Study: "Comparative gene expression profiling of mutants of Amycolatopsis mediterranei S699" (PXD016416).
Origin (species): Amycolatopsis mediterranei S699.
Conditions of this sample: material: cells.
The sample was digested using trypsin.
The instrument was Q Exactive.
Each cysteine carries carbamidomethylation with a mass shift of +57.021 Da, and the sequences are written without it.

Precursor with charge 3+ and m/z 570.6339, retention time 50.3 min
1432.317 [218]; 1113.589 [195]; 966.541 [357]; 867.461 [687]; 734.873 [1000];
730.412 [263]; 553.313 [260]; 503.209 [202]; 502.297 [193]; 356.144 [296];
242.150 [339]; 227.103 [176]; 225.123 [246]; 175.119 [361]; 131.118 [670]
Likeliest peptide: LQPEEFVHEVLVDR [near certain]
Modifications: none
Chemical formula: C77H120N20O24
Monoisotopic mass: 1708.8784 Da
Precursor error: +0.8 ppm
Protein's organism: Amycolatopsis mediterranei
Precursor neutral mass: 1708.880 Da
Marked peaks:
1432.317 [218] <none>; 1113.589 [195] <y9>; 966.541 [357] <y8>; 867.461 [687] <y7>; 734.873 [1000] <y12²⁺>;
730.412 [263] <y6>; 553.313 [260] <none>; 503.209 [202] <none>; 502.297 [193] <y4>; 356.144 [296] <internal PEE>;
242.150 [339] <b2>; 227.103 [176] <internal PE>; 225.123 [246] <b2-NH3>; 175.119 [361] <y1>; 131.118 [670] <none>